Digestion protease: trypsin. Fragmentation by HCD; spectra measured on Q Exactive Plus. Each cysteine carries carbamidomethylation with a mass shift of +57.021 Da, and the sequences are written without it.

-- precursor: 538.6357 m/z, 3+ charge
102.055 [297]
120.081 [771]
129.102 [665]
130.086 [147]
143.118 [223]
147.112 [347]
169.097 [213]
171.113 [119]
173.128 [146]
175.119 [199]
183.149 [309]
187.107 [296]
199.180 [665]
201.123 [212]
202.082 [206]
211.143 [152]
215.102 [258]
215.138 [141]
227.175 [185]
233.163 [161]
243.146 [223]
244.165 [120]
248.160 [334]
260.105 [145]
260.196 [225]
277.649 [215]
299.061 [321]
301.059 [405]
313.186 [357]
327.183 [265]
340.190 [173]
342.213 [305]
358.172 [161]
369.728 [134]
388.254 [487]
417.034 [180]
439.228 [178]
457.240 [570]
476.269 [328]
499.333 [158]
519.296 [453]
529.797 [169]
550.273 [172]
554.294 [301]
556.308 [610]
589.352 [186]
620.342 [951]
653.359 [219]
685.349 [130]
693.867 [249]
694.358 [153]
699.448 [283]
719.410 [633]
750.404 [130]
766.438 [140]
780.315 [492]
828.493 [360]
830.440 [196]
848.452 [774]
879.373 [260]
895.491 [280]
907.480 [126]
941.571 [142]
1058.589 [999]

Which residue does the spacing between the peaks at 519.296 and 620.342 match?
Subtraction gives 101.046, which matches the residue mass of threonine (T) (101.048).

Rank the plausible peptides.
VDNKVPIEVTMGALK
Confidence in the match: 99%

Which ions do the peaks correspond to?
{"147.112": "y1 +K", "260.196": "y2 +L", "388.254": "y4 +GA", "519.296": "y5 +M", "620.342": "y6 +T", "719.410": "y7 +V", "848.452": "y8 +E", "1058.589": "y10 +PI", "529.797": "y10^2", "215.102": "b2 +VD", "457.240": "b4 +NK", "556.308": "b5 +V", "653.359": "b6 +P", "327.183": "b6^2", "766.438": "b7 +I", "895.491": "b8 +E", "129.102": "y1-H2O", "130.086": "y1-NH3", "830.440": "y8-H2O", "439.228": "b4-H2O", "187.107": "a2", "173.128": "int VT-CO", "183.149": "int PI-CO", "201.123": "int VT", "211.143": "int PI", "243.146": "int NK", "260.105": "int MGA", "342.213": "int NKV", "358.172": "int DNK", "102.055": "imm. E"}

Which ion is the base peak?
What appears at m/z 1058.589 is y10, namely the last 10 residues (PIEVTMGALK), charge 1+.

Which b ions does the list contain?
b2, b4, b5, b6, b7 and b8.